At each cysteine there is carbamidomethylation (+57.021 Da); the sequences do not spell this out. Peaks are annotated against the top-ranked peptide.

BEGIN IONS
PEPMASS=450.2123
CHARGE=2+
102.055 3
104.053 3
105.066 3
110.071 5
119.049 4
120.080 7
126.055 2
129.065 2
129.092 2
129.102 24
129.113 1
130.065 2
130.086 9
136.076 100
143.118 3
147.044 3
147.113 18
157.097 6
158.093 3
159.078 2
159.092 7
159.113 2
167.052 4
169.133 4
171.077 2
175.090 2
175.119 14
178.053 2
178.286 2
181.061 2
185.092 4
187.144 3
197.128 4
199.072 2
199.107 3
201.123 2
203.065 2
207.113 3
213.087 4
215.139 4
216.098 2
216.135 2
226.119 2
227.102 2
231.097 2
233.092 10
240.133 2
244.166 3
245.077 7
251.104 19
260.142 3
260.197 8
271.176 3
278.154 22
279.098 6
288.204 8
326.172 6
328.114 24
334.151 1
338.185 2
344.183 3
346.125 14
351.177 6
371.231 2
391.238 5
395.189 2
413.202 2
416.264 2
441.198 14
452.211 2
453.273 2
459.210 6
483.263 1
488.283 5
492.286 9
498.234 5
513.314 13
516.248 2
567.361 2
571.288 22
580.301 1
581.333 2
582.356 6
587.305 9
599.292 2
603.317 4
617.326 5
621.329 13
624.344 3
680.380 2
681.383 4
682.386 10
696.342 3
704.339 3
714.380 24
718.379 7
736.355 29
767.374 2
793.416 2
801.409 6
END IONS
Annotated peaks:
147.113	y1 +K
278.154	y2 +M
391.238	y3 +L
492.286	y4 +T
621.329	y5 +E
736.355	y6 +D
279.098	b2 +YD
129.102	y1-18
130.086	y1-17
260.142	y2-18
603.317	y5-18
251.104	a2
326.172	ETL-18 internal
328.114	DET-18 internal
344.183	ETL internal
346.125	DET internal
459.210	DETL internal
102.055	Imm-E
104.053	Imm-M
136.076	Imm-Y
Proposed peptide: YDETLMK (confidence 0.99)
Mods: none
Molecular formula: C39H62N8O14S
Error: -0.6 ppm
Explained intensity: 48%
Bond coverage: 6 of 6
Order not fixed by the main ion series: none

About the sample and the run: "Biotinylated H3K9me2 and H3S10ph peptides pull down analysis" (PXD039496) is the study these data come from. The sample analysed here came from Mus musculus. Mouse spermatogonial stem cells were differentiated in vitro for 48 h by co-culture with testicular somatic cells, and lysates were used for pull-down with biotinylated histone H3 peptides. Unmodified H3, H3K9me2 and H3S10ph peptide baits (three replicates each) were compared to identify modification-specific binding proteins. The sample: strain: EGFP-SSC cell line; material: spermatogonial stem cell lysate; treatment: H3S10ph peptide bait; time: 48 h differentiation co-culture; extract: biotin-streptavidin peptide pull-down, on-bead digest. Digestion was done with trypsin. Recorded on Orbitrap Fusion Lumos. Fragments with a clear isotope pattern were recalculated as singly charged ions.